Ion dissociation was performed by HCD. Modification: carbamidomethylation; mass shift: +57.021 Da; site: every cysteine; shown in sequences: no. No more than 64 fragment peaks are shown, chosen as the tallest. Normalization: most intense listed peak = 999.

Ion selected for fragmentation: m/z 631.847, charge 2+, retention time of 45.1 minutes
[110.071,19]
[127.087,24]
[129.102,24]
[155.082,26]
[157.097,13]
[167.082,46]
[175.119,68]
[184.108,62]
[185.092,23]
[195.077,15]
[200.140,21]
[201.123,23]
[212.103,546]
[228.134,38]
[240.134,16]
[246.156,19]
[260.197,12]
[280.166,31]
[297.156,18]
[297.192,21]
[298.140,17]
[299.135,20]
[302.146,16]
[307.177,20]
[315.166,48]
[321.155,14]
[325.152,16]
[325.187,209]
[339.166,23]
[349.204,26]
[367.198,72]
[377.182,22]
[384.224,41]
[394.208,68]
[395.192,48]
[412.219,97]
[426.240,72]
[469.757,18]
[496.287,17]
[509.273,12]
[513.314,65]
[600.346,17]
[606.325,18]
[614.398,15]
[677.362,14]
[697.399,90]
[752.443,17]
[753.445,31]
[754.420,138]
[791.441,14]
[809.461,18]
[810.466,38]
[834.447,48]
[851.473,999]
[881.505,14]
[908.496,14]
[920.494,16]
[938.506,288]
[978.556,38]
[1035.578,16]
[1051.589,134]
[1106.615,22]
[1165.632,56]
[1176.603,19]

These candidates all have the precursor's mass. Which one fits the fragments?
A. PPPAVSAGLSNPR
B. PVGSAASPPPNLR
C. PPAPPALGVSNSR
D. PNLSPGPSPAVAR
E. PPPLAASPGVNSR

D, PNLSPGPSPAVAR. Matches (b and y ions) = 3 for A, 5 for B, 2 for C, 17 for D and 4 for E.

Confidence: 99%
Peak labels:
y9	851.473
b2	212.103
y10	938.506
b3	325.187
y8	754.420
y11	1051.589
b4	412.219
y7	697.399
y9^2	426.240
y1	175.119
b4-H2O	394.208
y5	513.314
a2	184.108
y12	1165.632
b4-NH3	395.192
int(NLS)	315.166
y9-NH3	834.447
int(SP-H2O)	167.082
a4	384.224
int(NL)	228.134
int(PG)	155.082
y7^2	349.204
int(PG-CO)	127.087
int(LS)	201.123
int(SPGP)	339.166
int(SP)	185.092
a3	297.192
int(NL-CO)	200.140
b3-H2O	307.177
y2	246.156
y10^2	469.757
int(NLS-H2O)	297.156
y5-NH3	496.287
y6	600.346
y10-H2O	920.494
b2-NH3	195.077
int(SP-CO)	157.097
b5	509.273